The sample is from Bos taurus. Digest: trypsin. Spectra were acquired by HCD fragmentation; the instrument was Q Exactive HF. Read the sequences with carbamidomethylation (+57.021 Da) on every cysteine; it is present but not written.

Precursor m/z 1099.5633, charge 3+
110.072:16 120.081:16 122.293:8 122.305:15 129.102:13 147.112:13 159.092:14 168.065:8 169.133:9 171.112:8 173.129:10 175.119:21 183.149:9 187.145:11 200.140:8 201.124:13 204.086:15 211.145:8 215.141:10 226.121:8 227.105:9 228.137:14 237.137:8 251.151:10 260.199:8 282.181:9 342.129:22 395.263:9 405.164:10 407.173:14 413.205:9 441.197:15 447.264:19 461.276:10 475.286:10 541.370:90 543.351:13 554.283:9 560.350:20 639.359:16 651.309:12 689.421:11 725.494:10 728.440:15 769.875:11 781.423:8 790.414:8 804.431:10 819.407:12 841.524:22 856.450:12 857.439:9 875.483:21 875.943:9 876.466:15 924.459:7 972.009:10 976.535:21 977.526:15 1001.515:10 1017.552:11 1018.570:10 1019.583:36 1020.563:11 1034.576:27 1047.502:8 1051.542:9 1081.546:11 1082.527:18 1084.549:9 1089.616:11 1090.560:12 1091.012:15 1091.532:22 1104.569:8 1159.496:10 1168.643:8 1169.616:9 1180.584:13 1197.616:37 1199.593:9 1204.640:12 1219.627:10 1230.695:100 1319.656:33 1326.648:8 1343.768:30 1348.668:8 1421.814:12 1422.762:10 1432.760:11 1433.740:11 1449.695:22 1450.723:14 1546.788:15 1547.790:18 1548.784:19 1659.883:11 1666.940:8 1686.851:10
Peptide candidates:
#1 KKEPVGNDESIPEDVLNLDDLTADTLTNLK (0.99)
Modifications: none
Chemical formula: C141H234N36O54
Theoretical neutral mass: 3295.6671 Da
Bonds covered: 16 of 29
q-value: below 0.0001
Source protein: Serine--tRNA ligase, cytoplasmic (SARS1, Q9GMB8)
Residues: 70-99
Taxon: Bos taurus
Peaks accounted for: b11 at 1197.616, y12 at 1319.656, y9 at 976.535, y8 at 875.483, y14 iso2 at 1548.784, y14 iso1 at 1547.790, y14 at 1546.788, y1 at 147.112, b11-NH3 at 1180.584, b2++ at 129.102, y11 at 1204.640, b15++ at 819.407, y13 at 1432.760, b14++ at 769.875, y6 at 689.421, y15 at 1659.883, y10 at 1089.616, y4 at 475.286, y7 at 804.431, b16++ at 875.943, a11 at 1169.616, y2 at 260.199, b17-NH3++ at 924.459